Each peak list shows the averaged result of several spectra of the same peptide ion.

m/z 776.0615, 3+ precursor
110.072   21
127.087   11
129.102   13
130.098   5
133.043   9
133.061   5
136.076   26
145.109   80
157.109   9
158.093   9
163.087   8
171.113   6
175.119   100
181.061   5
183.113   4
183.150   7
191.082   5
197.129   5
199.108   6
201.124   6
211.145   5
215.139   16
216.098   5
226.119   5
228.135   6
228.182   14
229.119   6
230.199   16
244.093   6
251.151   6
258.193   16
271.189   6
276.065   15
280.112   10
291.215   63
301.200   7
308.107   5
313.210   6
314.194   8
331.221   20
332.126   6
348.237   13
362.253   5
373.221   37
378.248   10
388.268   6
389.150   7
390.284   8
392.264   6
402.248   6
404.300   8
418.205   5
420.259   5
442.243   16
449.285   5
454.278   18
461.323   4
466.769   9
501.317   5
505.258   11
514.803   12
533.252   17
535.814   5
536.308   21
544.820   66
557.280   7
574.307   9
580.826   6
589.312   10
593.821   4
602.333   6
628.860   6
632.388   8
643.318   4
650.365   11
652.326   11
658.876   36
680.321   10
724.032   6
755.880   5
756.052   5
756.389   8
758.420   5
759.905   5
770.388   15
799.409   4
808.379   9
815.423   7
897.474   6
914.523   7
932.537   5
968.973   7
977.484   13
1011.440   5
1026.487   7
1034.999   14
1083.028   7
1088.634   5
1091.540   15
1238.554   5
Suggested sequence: [+144.1021]-IDC[+57.0215]FQSDIDK[+144.1021]LENERR, very strong, 99%
Formula: C92[13C]6H160N28[15N]2O33S | Monoisotopic mass: 2325.1627 Da | Bonds covered: 12 of 15 | Order not shown by the fragments: S6-D7, L11-E12, N13-E14
Ion assignments: y1 175.119 | y2 331.221 | y4 574.307 | y7 1088.634 | y7^2+ 544.820 | y8^2+ 602.333 | y9^2+ 658.876 | y11^2+ 759.905 | y13^2+ 897.474 | y14^2+ 977.484 | y15^2+ 1034.999 | b1 258.193 | b2 373.221 | b3 533.252 | b4 680.321 | b5 808.379 | b9 1238.554 | b10^2+ 755.880 | y1-H2O 157.109 | y1-NH3 158.093 | y2-H2O 313.210 | y2-NH3 314.194 | y4-NH3 557.280 | y6-NH3 799.409 | y7-H2O^2+ 535.814 | y7-NH3^2+ 536.308 | y8-NH3^2+ 593.821 | y9-NH3^2+ 650.365 | y12-NH3^2+ 815.423 | y14-NH3^2+ 968.973 | y15-NH3^2+ 1026.487 | a1 230.199 | a3 505.258 | a4 652.326 | p-NH3^3+ 770.388 | int. DI-CO 201.124 | int. QS 216.098 | int. DI 229.119 | int. EN 244.093 | int. DC[+57.0215] 276.065 | int. C[+57.0215]F-CO 280.112 | int. C[+57.0215]F 308.107 | int. IDK[+144.1021] 501.317 | imm. C(cam) 133.043 | cleaved tag 145.109 | b10^2+ iso1 756.389

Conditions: Species sampled: Plasmodium falciparum. Peptide fragmentation: HCD.